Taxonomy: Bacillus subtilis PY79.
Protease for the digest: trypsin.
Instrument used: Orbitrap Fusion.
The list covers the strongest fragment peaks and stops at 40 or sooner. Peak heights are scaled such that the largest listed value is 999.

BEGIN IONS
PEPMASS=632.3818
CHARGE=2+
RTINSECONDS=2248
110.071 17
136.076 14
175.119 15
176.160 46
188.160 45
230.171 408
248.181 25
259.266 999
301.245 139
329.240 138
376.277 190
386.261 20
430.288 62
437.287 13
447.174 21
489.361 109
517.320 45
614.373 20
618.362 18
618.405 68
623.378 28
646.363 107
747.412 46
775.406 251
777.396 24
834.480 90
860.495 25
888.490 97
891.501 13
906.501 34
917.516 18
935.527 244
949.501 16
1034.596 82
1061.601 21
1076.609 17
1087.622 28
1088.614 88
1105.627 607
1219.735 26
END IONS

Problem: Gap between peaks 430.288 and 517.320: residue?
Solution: Gap: 87.032 | Match: serine (S) | Residue mass: 87.032

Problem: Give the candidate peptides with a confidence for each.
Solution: [+229.1629]-VTSEEIK[+229.1629]
Certainty: firm

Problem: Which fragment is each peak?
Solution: 230.171 = whole tag, 301.245 = a1, 329.240 = b1, 376.277 = y1, 430.288 = b2, 447.174 = int TSEE, 489.361 = y2, 517.320 = b3, 618.405 = y3, 623.378 = parent-H2O^2+, 646.363 = b4, 747.412 = a5, 775.406 = b5, 834.480 = y5, 860.495 = a6, 888.490 = b6, 917.516 = y6-H2O, 935.527 = y6

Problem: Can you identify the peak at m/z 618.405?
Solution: The ion observed at m/z 618.405 is y3. It represents the last 3 residues (EIK), charge 1+.

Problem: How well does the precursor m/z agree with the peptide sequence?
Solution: Theoretical m/z = 632.3817, thus error = +0.2 ppm.